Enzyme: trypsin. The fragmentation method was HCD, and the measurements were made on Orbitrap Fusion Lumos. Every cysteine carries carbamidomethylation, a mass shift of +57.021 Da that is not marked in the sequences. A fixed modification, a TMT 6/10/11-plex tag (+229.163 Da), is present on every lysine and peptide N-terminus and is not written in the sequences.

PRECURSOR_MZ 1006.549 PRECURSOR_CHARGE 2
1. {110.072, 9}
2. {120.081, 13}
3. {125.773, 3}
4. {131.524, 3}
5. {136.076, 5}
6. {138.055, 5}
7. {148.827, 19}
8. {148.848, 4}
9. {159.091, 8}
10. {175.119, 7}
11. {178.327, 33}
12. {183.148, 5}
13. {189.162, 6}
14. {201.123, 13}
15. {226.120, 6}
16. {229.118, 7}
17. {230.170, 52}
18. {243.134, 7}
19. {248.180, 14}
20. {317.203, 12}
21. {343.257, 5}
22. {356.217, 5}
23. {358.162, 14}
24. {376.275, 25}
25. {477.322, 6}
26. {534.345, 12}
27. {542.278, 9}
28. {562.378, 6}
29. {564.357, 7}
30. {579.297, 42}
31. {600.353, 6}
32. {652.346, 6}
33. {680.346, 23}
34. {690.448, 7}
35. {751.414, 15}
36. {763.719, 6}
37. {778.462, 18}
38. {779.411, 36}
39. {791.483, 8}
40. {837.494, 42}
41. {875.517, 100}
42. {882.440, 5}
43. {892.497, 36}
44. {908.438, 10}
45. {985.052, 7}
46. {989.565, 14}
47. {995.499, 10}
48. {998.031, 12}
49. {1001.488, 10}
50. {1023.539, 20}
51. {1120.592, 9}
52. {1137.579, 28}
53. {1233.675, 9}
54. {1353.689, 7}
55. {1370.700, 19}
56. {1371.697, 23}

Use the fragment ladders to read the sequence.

Precursor m/z 1006.549, charge 2+, neutral mass 2011.083 Da.

y ions in order from the C-terminus, measured from water plus a proton (19.018):
y1 376.275: +357.257 = K(+229.16)
y2 477.322: +101.047 = T
y3 534.345: +57.023 = G
y5 778.462: +244.117 = a gap (could be F + P, or L/I + M, in either order)
y6 875.517: +97.055 = P
y7 989.565: +114.048 = N
y8 1120.592: +131.027 = M
y9 1233.675: +113.083 = L/I
Step from the final y ion to the whole peptide (MH+): 778.42 = an unread stretch

The b-ion series, read from the N-terminus, with a start of 1.007 (one proton):
b1 317.203: +316.196 = S with the terminal +229.16
b3 579.297: +262.094 = a gap (could be D + F, or M + M, in either order)
b4 680.346: +101.049 = T
b5 779.411: +99.065 = V
b6 892.497: +113.086 = L/I
b7 1023.539: +131.042 = M
b8 1137.579: +114.040 = N

Putting the steps together: S{262.094}TVLMNP{244.117}GTK. This is not a full sequence. L stands for leucine or isoleucine, which have the same mass.

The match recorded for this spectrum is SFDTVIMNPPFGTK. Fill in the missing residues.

The gap of 262.094 is FD, calculated 262.095.
The gap of 244.117 is PF, calculated 244.121.
The whole peptide comes to 2011.085 Da, against 2011.083 measured.

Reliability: 0.99
Assignments: 120.08 (F immonium), 201.12 (int(TV)), 230.17 (tag ion), 317.20 (b1), 376.28 (y1), 477.32 (y2), 534.35 (y3), 579.30 (b3), 652.35 (a4), 680.35 (b4), 751.41 (a5), 778.46 (y5), 779.41 (b5), 875.52 (y6), 892.50 (b6), 989.57 (y7), 998.03 (parent-NH3^2+), 1023.54 (b7), 1120.59 (y8), 1137.58 (b8), 1233.68 (y9)